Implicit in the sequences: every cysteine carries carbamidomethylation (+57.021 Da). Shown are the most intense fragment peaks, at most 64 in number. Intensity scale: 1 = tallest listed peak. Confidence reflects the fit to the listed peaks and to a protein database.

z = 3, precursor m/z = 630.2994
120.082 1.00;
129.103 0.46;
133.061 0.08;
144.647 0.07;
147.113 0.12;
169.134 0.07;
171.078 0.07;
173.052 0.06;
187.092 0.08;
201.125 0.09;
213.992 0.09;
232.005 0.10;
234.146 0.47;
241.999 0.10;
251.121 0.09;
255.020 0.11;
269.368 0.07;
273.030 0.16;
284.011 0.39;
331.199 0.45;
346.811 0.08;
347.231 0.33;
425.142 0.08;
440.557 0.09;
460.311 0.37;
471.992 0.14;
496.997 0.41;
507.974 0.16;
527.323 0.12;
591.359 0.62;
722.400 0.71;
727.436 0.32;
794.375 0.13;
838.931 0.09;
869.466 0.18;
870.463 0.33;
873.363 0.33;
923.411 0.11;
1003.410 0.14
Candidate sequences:
#1 ESTTKDNDEFMMLLSK | 90%
PTMs: none; Molecular formula: C79H129N19O30S2; Calculated mass: 1887.8594 Da; Error: +9.0 ppm; Explained intensity: 58%; Bond coverage: 7 of 15; Source protein: Centromere protein R (ITGB3BP, Q13352); Organism: Homo sapiens
Explained peaks: 147.113 is y1+; 234.146 is y2+; 347.231 is y3+; 460.311 is y4+; 591.359 is y5+; 722.400 is y6+; 869.466 is y7+; 129.103 is y1-H2O+; 873.363 is b8-H2O+; 201.125 is LS internal; 331.199 is TTK internal; 120.082 is immonium F

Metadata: The sample under study is from Homo sapiens. Digestion enzyme: trypsin. Peptide fragmentation: HCD.